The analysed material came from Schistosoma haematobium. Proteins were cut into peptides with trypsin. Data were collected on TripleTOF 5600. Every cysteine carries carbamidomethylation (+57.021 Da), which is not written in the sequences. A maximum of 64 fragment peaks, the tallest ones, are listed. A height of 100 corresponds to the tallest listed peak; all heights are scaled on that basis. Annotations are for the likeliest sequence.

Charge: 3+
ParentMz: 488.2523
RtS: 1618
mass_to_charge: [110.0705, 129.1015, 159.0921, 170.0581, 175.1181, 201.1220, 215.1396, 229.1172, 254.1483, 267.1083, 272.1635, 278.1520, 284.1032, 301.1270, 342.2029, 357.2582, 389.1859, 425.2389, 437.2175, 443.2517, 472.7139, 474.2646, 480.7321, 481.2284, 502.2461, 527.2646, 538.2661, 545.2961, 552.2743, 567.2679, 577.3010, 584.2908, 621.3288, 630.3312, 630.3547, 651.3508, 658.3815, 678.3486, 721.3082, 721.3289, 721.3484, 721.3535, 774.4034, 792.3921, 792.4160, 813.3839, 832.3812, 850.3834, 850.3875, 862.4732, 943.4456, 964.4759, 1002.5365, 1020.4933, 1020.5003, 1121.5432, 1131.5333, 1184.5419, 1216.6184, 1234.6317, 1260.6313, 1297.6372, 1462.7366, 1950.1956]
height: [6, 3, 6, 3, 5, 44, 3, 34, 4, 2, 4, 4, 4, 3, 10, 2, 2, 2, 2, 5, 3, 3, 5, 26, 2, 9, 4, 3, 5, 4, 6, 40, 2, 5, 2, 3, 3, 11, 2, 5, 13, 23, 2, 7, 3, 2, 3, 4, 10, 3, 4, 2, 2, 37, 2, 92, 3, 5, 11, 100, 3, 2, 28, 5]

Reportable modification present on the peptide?
No.

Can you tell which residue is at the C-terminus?
Arginine [R].

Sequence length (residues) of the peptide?
Residues: 14.

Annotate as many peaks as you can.
y1 +R at 175.1181, y5 at 527.2646, y6 +G at 584.2908, y7 +H at 721.3484, y8 +E at 850.3875, y10 +GL at 1020.5003, y11 +T at 1121.5432, y12 +L at 1234.6317, b2 +DL at 229.1172, b3 +L at 342.2029, b4 +T at 443.2517, y6-NH3 at 567.2679, y8-H2O at 832.3812, y10-NH3²⁺ at 502.2461, y11-H2O²⁺ at 552.2743, y12-H2O at 1216.6184, b4-H2O at 425.2389, a2 at 201.1220, p at 1462.7366, internal LT at 215.1396, internal EH at 267.1083, internal GLEH at 437.2175, Imm-H at 110.0705

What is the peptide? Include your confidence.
{"DLLTGLEHGGGTHR": "almost certain, 99%"}